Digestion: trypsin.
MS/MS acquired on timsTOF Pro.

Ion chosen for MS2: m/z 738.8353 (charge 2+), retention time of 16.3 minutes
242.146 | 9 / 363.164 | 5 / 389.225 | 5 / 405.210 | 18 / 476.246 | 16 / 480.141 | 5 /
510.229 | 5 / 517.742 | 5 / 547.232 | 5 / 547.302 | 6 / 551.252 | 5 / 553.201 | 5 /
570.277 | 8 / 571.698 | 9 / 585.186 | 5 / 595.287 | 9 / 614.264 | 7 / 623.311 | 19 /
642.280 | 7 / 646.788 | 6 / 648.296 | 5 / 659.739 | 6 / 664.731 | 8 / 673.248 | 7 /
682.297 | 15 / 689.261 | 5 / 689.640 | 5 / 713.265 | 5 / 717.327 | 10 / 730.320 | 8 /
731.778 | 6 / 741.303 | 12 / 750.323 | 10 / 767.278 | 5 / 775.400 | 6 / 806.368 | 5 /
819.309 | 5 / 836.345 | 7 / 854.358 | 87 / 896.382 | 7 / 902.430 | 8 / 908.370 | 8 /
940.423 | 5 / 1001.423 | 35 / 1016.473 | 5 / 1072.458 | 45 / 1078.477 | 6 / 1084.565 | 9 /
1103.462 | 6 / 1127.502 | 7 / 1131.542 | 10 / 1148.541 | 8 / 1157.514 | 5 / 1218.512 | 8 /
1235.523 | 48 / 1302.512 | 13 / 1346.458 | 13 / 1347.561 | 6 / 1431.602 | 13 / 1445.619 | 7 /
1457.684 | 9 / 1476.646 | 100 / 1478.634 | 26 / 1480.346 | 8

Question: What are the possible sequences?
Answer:
1. IQYAFPDNEGHVS, probability 99%

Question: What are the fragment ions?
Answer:
m/z 642.280: y6
m/z 854.358: y8
m/z 1001.423: y9
m/z 1072.458: y10
m/z 1235.523: y11
m/z 682.297: y12^2
m/z 242.146: b2
m/z 405.210: b3
m/z 476.246: b4
m/z 623.311: b5
m/z 1078.477: b9
m/z 510.229: y5-H2O
m/z 836.345: y8-H2O
m/z 730.320: precursor-NH3^2
m/z 363.164: int QYA